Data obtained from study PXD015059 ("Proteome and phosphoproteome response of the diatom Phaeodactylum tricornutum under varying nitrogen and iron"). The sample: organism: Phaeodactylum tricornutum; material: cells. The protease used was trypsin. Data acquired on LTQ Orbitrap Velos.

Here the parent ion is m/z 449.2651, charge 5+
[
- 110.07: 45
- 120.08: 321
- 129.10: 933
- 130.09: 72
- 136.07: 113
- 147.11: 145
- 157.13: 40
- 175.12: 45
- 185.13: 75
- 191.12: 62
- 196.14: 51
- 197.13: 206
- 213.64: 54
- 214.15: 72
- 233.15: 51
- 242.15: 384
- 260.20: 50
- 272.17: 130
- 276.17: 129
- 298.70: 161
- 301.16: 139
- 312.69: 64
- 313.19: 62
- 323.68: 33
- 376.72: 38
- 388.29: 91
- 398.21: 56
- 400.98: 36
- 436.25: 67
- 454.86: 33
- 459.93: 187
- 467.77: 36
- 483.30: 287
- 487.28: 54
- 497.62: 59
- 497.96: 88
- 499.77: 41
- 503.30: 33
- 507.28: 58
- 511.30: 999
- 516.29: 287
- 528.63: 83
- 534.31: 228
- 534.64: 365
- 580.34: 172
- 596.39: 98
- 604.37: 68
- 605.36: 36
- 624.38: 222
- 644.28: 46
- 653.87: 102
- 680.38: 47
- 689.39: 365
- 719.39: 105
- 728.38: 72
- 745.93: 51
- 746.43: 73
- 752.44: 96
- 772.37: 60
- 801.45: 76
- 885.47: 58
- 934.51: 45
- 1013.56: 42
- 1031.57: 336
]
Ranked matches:
1) GSRPIIQIAFKPSKDTDKLK, 99%
Molecular formula: C101H172N28O29 | Monoisotopic mass: 2241.2845 Da | Mass error: +2.1 ppm | Bond coverage: 15 of 19 | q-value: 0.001 | Precursor neutral mass: 2241.289 Da | Order not shown by the fragments: G1-R3, S13-K14, T16-D17
Assignments:
120.08 immonium F
129.10 y1-H2O
130.09 y1-NH3
147.11 y1
157.13 int IA-CO
185.13 int IA
260.20 y2
276.17 int FK
301.16 b3
312.69 b6++
313.19 int QIA
376.72 b7++
388.29 y3
398.21 b4
436.25 y11+++
459.93 y12+++
467.77 y8++
483.30 a5
497.62 y13+++
497.96 y13+++ M+1
507.28 y9-H2O++
511.30 b5
516.29 y9++
580.34 y10++
596.39 a6
604.37 y5
624.38 b6
653.87 y11++
680.38 y12-H2O++
689.39 y12++
719.39 y6
745.93 y13++
746.43 y13++ M+1
752.44 b7
801.45 y14-NH3++
934.51 y8
1013.56 y9-H2O
1031.57 y9